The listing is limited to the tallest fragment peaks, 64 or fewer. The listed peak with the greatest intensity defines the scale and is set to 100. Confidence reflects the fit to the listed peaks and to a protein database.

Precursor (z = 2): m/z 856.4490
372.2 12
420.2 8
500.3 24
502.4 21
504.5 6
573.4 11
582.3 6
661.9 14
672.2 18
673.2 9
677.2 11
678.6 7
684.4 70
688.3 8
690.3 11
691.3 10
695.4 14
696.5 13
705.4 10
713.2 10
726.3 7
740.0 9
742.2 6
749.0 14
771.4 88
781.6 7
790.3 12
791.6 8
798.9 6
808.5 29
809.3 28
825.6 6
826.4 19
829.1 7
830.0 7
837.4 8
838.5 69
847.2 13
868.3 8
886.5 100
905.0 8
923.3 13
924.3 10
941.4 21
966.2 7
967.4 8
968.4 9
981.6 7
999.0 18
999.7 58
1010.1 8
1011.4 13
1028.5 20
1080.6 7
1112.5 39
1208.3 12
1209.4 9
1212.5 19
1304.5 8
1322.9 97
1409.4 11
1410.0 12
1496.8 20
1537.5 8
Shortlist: {"NTSSPILLDSPSPEVR": 0.99}
PTMs: none | Chemical formula: C73H122N20O27 | Calculated monoisotopic mass: 1710.8788 Da | Error: +2.7 ppm | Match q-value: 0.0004 | Protein match: Tetrahydromethanopterin S-methyltransferase subunit H (ACWI_08990, A0A1F2PL57) | Observed mass: 1710.883 Da | Residues the ladder does not order: N1-T2, P5-I6, P11-S12, P13-R16
Annotated peaks: 886.5 is y8; 1322.9 is y12; 771.4 is y7; 684.4 is y6; 999.7 is y9; 1112.5 is y10; 808.5 is b8-H2O; 500.3 is y4; 941.4 is b9; 1028.5 is b10; 1496.8 is y14; 1212.5 is b12; 826.4 is b8; 695.4 is b7-H2O; 661.9 is y12++; 749.0 is y14++; 1011.4 is b10-NH3; 372.2 is b4-H2O; 705.4 is y13++; 713.2 is b7; 868.3 is y8-H2O; 981.6 is y9-H2O; 582.3 is b6-H2O

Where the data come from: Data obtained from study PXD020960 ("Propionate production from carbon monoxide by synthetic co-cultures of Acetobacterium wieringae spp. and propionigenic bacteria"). Species in the dataset: Acetobacterium wieringae and Anaerotignum neopropionicum DSM 3847. Experimental condition: strain: Acetobacterium wieringae strain JM + Anaerotignum neopropionicum DSM 3847; material: cell pellet; treatment: carbon monoxide with 20 mM acetate; medium: basal medium with 1 mM formate, 0.1 g/L yeast extract, 20 mM acetate, CO/N2/CO2 (50:30:20) headspace; time: day 4; extract: SDS lysate, in-gel trypsin digest; fraction: gel slice 2. The peptides come from proteins digested with trypsin. How were the spectra acquired? On LTQ Orbitrap, using CID. Fragment tolerance: 0.5 m/z.